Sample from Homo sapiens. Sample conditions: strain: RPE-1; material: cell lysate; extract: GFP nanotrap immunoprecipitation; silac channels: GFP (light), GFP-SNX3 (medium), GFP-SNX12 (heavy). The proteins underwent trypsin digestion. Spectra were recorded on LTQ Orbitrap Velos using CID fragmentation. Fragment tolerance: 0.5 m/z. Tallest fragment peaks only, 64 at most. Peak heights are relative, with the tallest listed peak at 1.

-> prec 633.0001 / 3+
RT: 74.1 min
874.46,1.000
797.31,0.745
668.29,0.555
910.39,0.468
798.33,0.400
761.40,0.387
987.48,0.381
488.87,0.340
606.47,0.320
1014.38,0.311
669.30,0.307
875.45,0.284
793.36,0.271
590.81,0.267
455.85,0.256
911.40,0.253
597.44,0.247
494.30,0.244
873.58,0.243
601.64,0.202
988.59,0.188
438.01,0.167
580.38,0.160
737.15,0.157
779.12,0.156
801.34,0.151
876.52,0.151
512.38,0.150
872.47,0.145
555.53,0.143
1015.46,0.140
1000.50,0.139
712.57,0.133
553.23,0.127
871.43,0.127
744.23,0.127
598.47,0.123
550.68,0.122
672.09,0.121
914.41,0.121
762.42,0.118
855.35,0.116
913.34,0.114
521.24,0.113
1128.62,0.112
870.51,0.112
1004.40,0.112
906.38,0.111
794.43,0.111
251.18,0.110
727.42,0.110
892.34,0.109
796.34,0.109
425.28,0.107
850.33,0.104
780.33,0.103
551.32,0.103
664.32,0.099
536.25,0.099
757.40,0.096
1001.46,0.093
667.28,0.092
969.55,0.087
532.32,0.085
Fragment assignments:
  425.28 y3 +NC[Carbamidomethyl]K[Label:2H(4)]
  553.23 y4 +Q
  668.29 y5 +D
  797.31 y6 +E
  910.39 y7 +L
  455.85 y7(2+)
  512.38 y8(2+) +I
  761.40 b6
  874.46 b7 +I
  438.01 b7(2+)
  987.48 b8 +I
  494.30 b8(2+)
  551.32 b9(2+) +L
  737.15 b12(2+) +EDQ
  536.25 y4-17
  969.55 b8-18
  606.47 b10-18(2+)
  669.30 y5 iso1
  762.42 b6 iso1
  798.33 y6 iso1
  875.45 b7 iso1
  911.40 y7 iso1
  988.59 b8 iso1
Possible identities:
- K[Label:2H(4)]LEEEQIILEDQNC[Carbamidomethyl]K[Label:2H(4)]	almost certain
Molecular formula: C79H125[2H]8N21O30S; Calculated mass: 1895.9750 Da; Error: +1.8 ppm; Matched intensity: 54%; Bond coverage: 7 of 14; Protein: Myosin-9 (MYH9, P35579); Protein positions: 975-989; Precursor neutral mass: 1895.978 Da